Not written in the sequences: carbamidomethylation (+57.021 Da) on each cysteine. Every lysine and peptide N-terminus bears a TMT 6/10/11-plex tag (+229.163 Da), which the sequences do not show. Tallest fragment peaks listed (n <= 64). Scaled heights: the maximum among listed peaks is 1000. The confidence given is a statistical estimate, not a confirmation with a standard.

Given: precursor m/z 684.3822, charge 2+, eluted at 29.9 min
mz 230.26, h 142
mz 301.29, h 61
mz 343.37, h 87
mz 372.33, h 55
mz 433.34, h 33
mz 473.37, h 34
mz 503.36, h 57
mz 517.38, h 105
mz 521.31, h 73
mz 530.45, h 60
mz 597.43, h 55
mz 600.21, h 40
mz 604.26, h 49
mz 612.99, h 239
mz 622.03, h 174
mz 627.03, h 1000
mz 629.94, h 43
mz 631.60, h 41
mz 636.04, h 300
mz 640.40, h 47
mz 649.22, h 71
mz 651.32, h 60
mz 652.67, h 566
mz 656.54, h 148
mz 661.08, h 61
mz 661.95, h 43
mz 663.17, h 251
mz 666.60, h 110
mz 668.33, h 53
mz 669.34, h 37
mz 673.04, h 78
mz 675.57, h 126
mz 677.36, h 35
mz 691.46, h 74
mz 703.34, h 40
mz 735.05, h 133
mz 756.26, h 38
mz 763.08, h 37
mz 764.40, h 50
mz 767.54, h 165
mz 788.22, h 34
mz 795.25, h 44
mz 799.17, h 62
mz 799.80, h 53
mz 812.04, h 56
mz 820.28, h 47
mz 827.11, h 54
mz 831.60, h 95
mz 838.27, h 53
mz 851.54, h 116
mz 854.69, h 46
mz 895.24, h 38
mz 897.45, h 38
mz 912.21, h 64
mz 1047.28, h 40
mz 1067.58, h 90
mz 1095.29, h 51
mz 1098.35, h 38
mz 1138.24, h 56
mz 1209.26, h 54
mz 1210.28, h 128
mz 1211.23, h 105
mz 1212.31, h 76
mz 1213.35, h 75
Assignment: ASESSFGKP
Chance of being right: 99%
Modifications: only the fixed ones | Chemical formula: C55[13C]8H100N12[15N]2O19 | Mass error: +0.0 ppm | Bonds covered: 7 of 8 | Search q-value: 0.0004 | Protein: Lysine-specific demethylase 3A (KDM3A, Q9Y4C1)
Marked peaks:
b8++	627.03
p-H2O++	675.57
y6	851.54
b3	517.38
y8	1067.58
b5	691.46
b1	301.29
y3	530.45
y5	764.40
b4	604.26
y4	677.36
y2	473.37

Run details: Sample: Homo sapiens. Sample conditions: run type: fraction series; material: hiPSC-derived pancreatic endocrine cells and adult pancreatic islets (mixed in TMT pool); extract: basic pH reversed-phase peptide fraction. The protease used was trypsin. Note that the data were acquired on Orbitrap Fusion with CID fragmentation. Fragment m/z values are accurate only to about 0.5.